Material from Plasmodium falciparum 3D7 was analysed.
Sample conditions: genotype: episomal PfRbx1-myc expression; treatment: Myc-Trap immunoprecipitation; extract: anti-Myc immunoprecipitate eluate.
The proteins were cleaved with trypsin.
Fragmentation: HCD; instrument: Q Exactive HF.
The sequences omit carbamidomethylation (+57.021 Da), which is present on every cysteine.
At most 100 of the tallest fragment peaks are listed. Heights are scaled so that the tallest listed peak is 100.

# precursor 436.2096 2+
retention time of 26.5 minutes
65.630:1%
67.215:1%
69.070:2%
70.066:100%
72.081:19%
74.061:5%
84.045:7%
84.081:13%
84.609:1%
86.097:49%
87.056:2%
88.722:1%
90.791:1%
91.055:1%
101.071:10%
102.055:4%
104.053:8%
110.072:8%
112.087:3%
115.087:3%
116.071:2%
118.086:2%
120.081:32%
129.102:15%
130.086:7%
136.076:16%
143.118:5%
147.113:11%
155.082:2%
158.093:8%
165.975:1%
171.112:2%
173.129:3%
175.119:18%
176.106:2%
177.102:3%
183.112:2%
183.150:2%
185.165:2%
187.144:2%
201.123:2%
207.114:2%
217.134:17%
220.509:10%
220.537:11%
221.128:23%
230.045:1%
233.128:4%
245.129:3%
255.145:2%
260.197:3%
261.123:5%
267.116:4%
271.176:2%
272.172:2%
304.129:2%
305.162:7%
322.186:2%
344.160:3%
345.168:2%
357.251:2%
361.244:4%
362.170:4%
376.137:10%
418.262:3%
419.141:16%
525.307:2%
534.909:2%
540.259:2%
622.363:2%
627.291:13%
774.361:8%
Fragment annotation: 175.12 -> y1 +R, 322.19 -> y2 +F, 540.26 -> y4 +SM, 627.29 -> y5 +S, 774.36 -> y6 +F, 245.13 -> b2 +PF, 158.09 -> y1-NH3, 305.16 -> y2-NH3, 217.13 -> a2, 70.07 -> imm(P), 104.05 -> imm(M), 112.09 -> imm(R-NH3), 120.08 -> imm(F)
Leading candidate: PFSSMFR (confidence 75%)
Observed mass: 870.405 Da